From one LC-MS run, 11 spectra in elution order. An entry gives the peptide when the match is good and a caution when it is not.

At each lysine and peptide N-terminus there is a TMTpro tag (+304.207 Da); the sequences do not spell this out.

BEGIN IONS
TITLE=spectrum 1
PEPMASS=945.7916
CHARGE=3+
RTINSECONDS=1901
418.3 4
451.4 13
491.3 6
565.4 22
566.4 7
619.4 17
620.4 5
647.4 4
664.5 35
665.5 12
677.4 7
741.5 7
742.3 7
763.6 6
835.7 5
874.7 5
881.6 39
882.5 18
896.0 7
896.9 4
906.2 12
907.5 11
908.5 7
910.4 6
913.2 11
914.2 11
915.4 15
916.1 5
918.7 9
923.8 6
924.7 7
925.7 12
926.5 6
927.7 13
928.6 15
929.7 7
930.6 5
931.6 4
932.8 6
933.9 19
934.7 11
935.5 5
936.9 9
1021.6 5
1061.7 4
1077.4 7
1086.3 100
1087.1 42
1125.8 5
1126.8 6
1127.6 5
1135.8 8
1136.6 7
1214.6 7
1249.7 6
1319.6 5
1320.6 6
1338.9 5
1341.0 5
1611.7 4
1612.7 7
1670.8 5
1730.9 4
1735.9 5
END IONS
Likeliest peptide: WQPDTEEEYEDSSGNVVNK at M+1 - fairly high, 85%; alternatively none of these - very low, 15%
Backbone bonds with an ion: 10 of 18; Measured neutral mass: 2834.353 Da (M+1 peak)
Marked peaks:
  451.4 y1
  491.3 b1
  565.4 y2
  566.4 y2 isotope
  619.4 b2
  620.4 b2 isotope
  647.4 y3-NH3
  664.5 y3
  665.5 y3 isotope
  763.6 y4
  907.5 b12^2
  1021.6 y7
  1061.7 b6
  1086.3 b16^2
  1319.6 b8
  1611.7 b10

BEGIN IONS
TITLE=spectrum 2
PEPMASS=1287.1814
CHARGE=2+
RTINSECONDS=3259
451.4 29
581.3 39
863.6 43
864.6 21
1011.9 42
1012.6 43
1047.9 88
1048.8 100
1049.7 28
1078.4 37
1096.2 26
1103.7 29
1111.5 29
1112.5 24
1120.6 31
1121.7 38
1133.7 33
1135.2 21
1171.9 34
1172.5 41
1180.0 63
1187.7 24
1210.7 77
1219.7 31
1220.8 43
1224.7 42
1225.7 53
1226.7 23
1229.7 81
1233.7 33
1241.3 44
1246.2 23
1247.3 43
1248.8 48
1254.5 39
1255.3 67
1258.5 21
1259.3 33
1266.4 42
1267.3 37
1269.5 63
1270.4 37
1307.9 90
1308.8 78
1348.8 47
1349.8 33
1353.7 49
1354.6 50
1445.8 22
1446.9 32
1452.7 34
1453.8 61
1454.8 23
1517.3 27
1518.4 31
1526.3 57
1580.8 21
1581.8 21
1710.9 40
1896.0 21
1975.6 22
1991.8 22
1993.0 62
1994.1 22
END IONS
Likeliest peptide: FEPSSQMIEVQ[Deamidated]EGQNLK - very low, 30%; alternatively FEPSSQMIEVQEGQNLK at M+1 - very low, 25%; alternatively FEPSSQ[Deamidated]MIEVQEGQNLK - very low, 25%; alternatively FEPSSQMIEVQEGQN[Deamidated]LK - very low, 5%
Measured neutral mass: 2572.348 Da
Marked peaks, assuming the first:
  451.4 y1
  581.3 b2
  863.6 y5
  864.6 y5 isotope
  1103.7 y7-H2O
  1111.5 b7
  1112.5 b7 isotope
  1121.7 y7
  1220.8 y8
  1224.7 b8
  1349.8 y9
  1353.7 b9
  1354.6 b9 isotope
  1445.8 y10-NH3
  1452.7 b10
  1710.9 b12
  1896.0 y14 or b14
  1993.0 y15
  1994.1 y15 isotope

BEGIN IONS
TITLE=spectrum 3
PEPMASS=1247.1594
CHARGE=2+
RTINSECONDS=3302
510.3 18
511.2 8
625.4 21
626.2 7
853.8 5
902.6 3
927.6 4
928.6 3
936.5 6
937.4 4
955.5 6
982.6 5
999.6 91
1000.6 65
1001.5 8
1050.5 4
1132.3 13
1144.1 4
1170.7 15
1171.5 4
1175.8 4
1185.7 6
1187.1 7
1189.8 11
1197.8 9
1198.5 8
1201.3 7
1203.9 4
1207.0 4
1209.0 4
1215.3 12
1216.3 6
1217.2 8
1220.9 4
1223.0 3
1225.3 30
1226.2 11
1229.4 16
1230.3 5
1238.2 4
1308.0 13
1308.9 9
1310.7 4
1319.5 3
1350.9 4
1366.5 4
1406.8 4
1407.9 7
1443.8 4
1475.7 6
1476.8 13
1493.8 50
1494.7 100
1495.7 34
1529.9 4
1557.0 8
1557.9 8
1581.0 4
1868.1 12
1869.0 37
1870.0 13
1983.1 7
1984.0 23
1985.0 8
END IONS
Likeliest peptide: RPTPQDSPIFLPVDDTSFR at M+1 - fairly high, 90%
Backbone bonds with an ion: 6 of 18; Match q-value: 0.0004; Measured neutral mass: 2492.304 Da (M+1 peak)
Marked peaks:
  510.3 y4
  511.2 y4 isotope
  625.4 y5
  626.2 y5 isotope
  936.5 y8
  937.4 y8 isotope
  982.6 b6-NH3
  999.6 b6
  1000.6 b6 isotope
  1406.8 y12
  1443.8 b10
  1475.7 y13-H2O
  1476.8 y13-NH3
  1493.8 y13
  1557.0 b11
  1557.9 b11 isotope
  1868.1 b14
  1983.1 b15

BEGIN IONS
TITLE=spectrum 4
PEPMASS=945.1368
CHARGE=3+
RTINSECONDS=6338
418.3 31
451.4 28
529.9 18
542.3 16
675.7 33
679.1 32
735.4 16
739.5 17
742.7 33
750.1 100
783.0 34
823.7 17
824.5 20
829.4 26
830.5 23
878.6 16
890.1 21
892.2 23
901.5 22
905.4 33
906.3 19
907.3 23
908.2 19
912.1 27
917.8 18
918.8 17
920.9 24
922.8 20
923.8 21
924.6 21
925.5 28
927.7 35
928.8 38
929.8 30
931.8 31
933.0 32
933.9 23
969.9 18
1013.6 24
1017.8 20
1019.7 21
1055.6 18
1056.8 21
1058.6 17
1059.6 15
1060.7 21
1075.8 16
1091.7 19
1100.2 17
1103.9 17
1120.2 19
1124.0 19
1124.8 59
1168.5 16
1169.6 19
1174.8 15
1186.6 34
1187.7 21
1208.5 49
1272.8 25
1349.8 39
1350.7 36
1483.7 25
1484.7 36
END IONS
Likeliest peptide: LPEADDIQ[Deamidated]YPSMLLLTADHDDR - low, 55%; alternatively LPEADDIQYPSMLLLTADHDDR at M+1 - very low, 15%; alternatively none of these - very low, 30%
Measured neutral mass: 2832.389 Da
Marked peaks, assuming the first:
  418.3 b1
  542.3 y4
  742.7 y13^2
  829.4 y7
  890.1 b13^2
  925.5 y8-NH3
  1055.6 y9
  1058.6 b7
  1168.5 y10
  1169.6 b8-H2O
  1208.5 y21^2
  1272.8 b20^2
  1483.7 y13

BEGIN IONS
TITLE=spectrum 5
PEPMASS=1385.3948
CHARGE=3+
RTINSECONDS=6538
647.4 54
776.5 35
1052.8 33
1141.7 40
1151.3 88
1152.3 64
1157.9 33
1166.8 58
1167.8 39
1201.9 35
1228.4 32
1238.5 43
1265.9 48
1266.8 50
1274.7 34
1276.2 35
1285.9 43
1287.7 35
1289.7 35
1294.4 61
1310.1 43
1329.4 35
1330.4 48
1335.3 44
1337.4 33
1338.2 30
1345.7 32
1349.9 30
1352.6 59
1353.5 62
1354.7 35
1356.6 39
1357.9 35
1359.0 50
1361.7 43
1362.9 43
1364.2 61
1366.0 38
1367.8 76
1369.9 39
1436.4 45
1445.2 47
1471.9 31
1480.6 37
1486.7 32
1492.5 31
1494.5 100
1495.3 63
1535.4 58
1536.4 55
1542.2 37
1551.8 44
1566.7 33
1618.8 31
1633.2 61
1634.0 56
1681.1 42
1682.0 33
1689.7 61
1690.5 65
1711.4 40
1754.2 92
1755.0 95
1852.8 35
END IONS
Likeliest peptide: KPTTDEGTASSEVN[Deamidated]ATEEMSTLVNYIEPVK - low, 55%; alternatively KPTTDEGTASSEVNATEEMSTLVNYIEPVK at M+1 - very low, 5%; alternatively KPTTDEGTASSEVNATEEMSTLVN[Deamidated]YIEPVK - very low, 5%; alternatively none of these - very low, 35%
Measured neutral mass: 4153.163 Da
Marked peaks, assuming the first:
  647.4 y3
  776.5 y4
  1052.8 y6
  1166.8 y7
  1167.8 y7 isotope
  1265.9 y8
  1359.0 y22^2
  1445.2 b22^2
  1551.8 b24^2
  1852.8 b29^2

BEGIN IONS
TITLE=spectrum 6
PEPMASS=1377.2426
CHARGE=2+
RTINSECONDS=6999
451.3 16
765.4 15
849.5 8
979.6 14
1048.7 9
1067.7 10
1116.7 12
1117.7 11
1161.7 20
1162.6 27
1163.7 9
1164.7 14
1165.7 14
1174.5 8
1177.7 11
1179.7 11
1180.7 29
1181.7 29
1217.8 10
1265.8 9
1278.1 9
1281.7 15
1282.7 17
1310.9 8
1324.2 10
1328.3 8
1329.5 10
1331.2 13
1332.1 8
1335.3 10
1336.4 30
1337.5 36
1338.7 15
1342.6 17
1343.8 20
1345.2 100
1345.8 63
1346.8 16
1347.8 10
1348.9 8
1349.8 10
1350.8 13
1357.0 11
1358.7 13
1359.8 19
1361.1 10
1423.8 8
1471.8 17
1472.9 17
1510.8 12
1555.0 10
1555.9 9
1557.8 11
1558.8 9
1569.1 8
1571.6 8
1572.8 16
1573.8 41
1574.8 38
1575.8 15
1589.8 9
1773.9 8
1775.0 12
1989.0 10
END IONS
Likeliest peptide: MTLDTLSIYETPSM[Oxidation]GLLDK at M+1 - fairly high, 85%; alternatively none of these - very low, 15%
Backbone bonds with an ion: 8 of 18; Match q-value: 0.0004; Measured neutral mass: 2752.471 Da (M+1 peak)
Marked peaks:
  451.3 y1
  765.4 b4
  849.5 y5
  979.6 b6
  1048.7 b7-H2O
  1161.7 b8-H2O
  1162.6 y8-H2O or b8-NH3
  1179.7 b8
  1180.7 y8
  1281.7 y9
  1342.6 b9
  1471.8 b10
  1472.9 b10 isotope
  1572.8 b11
  1573.8 y11
  1574.8 y11 isotope
  1773.9 y13

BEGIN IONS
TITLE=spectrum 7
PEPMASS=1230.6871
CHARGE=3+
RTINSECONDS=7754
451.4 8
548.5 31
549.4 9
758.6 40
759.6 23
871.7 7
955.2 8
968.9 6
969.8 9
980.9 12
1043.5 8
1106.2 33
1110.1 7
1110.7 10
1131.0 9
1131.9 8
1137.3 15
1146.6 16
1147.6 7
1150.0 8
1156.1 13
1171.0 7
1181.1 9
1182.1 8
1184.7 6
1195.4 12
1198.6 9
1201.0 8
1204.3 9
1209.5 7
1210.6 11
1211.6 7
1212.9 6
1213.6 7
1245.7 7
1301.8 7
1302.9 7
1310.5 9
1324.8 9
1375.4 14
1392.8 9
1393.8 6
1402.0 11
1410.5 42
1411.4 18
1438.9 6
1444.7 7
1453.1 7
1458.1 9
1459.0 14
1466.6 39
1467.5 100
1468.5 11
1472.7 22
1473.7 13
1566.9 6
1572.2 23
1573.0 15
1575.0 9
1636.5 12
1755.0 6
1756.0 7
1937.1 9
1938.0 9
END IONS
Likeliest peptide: HGLANLTAELLQ[Deamidated]QGANPNLQTEEALPLPK - very low, 30%; alternatively HGLAN[Deamidated]LTAELLQQGANPNLQTEEALPLPK - very low, 15%; alternatively HGLANLTAELLQQ[Deamidated]GANPNLQTEEALPLPK - very low, 10%; alternatively HGLANLTAELLQQGANPN[Deamidated]LQTEEALPLPK - very low, 10%; alternatively none of these - very low, 35%
Measured neutral mass: 3689.039 Da
Marked peaks, assuming the first:
  451.4 y1
  548.5 y2
  549.4 y2 isotope
  758.6 y4
  759.6 y4 isotope
  871.7 y5
  968.9 b16^2
  1131.0 b19^2
  1195.4 b20^2
  1245.7 b21^2
  1301.8 y9
  1302.9 y9 isotope
  1310.5 b22^2
  1324.8 b10
  1410.5 b24^2
  1458.1 b25-H2O^2
  1466.6 b25^2
  1566.9 b12
  1572.2 b27^2
  1937.1 b16
  1938.0 b16 isotope

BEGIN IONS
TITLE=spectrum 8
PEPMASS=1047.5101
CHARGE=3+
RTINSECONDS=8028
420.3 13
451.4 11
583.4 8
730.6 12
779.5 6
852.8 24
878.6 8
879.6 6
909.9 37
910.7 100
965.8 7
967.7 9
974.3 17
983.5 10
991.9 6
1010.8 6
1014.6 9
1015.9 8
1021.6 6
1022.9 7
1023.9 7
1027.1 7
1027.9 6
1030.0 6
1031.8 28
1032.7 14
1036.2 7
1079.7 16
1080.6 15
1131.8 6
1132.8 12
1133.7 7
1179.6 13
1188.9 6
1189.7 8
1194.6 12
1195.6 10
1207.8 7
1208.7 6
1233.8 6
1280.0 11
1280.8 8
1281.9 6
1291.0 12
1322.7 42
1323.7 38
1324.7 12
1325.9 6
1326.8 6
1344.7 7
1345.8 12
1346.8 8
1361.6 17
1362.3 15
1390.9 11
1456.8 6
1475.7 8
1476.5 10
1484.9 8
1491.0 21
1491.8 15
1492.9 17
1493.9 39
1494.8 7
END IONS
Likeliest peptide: DYPVVSIEDPFDQDDWGAWQK with a sodium ion in place of a proton (+21.982 Da); the site is not settled - fairly high, 90%
Measured neutral mass: 3139.508 Da
Marked peaks:
  420.3 b1
  451.4 y1
  583.4 b2
  730.6 y9^2
  779.5 b4
  878.6 b5
  879.6 b5 isotope
  909.9 y12^2
  967.7 y13^2
  974.3 b14^2
  1031.8 b15^2 or y14^2
  1079.7 y6
  1179.6 b18-H2O^2 or a8
  1189.7 b8-H2O
  1194.6 y7
  1195.6 y7 isotope
  1207.8 b8
  1208.7 b8 isotope
  1280.0 y19^2
  1322.7 b9
  1323.7 b9 isotope
  1345.8 b20^2
  1361.6 y20^2

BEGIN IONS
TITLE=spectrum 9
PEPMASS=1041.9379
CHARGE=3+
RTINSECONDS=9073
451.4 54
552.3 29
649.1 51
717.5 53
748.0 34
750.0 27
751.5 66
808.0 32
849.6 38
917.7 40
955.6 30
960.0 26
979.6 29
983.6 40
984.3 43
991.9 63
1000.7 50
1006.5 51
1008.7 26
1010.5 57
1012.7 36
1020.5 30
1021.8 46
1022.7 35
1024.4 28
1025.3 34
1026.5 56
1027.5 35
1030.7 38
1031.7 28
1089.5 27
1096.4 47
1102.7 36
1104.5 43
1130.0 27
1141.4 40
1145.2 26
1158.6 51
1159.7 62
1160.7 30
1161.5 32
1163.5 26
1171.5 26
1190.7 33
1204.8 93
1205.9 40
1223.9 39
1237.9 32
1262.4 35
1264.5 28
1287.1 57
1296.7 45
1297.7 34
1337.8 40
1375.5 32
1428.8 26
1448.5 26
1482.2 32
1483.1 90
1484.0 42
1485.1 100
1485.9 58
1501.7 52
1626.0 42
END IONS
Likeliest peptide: unknown
Measured neutral mass: 3122.792 Da

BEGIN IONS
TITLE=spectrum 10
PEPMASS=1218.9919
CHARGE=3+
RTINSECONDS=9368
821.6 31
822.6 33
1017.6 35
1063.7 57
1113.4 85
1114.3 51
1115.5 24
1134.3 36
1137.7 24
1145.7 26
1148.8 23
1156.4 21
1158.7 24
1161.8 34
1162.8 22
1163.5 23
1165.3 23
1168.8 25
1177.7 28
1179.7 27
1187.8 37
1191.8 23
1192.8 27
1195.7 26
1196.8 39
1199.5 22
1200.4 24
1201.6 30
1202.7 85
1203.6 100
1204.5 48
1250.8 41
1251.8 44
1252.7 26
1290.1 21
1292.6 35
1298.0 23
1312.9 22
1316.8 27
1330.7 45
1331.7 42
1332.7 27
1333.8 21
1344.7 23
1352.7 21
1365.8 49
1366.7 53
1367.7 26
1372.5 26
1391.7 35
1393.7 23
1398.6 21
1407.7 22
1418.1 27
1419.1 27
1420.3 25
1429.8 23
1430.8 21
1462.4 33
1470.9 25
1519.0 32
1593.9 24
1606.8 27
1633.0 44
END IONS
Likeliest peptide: MLSQPYLLDPSITLGQYVQPQGVSVVDFVR at M+1 - medium, 80%; alternatively none of these - very low, 20%
Measured neutral mass: 3653.954 Da (M+1 peak)
Marked peaks:
  821.6 y7
  1113.4 b17^2
  1137.7 b7
  1202.7 y11
  1250.8 b8
  1330.7 y12
  1331.7 y12 isotope
  1365.8 b9
  1429.8 y13
  1430.8 y13 isotope

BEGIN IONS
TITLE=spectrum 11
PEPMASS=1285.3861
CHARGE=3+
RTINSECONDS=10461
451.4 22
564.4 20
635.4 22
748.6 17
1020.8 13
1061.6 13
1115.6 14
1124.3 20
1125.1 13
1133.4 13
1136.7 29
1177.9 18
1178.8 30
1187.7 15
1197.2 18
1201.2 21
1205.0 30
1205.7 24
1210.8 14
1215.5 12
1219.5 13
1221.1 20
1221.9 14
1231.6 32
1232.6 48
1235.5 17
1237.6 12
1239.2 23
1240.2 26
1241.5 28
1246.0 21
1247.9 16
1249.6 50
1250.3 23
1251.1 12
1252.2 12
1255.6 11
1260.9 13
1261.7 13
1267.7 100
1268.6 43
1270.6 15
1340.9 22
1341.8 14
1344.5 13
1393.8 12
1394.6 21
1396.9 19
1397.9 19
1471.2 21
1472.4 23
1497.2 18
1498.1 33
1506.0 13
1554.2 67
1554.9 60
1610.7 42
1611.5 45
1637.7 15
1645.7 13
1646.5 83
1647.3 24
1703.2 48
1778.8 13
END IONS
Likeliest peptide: MLENIIDLFN[Deamidated]QAAGDAISDMLVIEAILALK - very low, 35%; alternatively MLENIIDLFNQ[Deamidated]AAGDAISDMLVIEAILALK - very low, 30%; alternatively MLEN[Deamidated]IIDLFNQAAGDAISDMLVIEAILALK - very low, 5%; alternatively none of these - very low, 30%
Measured neutral mass: 3853.136 Da
Marked peaks, assuming the first:
  451.4 y1
  564.4 y2
  635.4 y3
  748.6 y4
  1061.6 y7
  1115.6 b7-H2O
  1231.6 y21^2
  1340.9 b22^2
  1393.8 b9
  1497.2 b25^2
  1554.2 b26^2
  1610.7 b27^2
  1645.7 b28^2
  1778.8 b13

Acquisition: Species sampled: Homo sapiens. Conditions of this sample: strain: HEK293T; material: cultured cells; extract: AHA-labelled newly synthesized proteins, streptavidin enrichment. Digestion enzyme: trypsin. Instrument: Orbitrap Fusion Lumos; fragmentation: CID. Expect fragment mass errors of up to 0.5 m/z.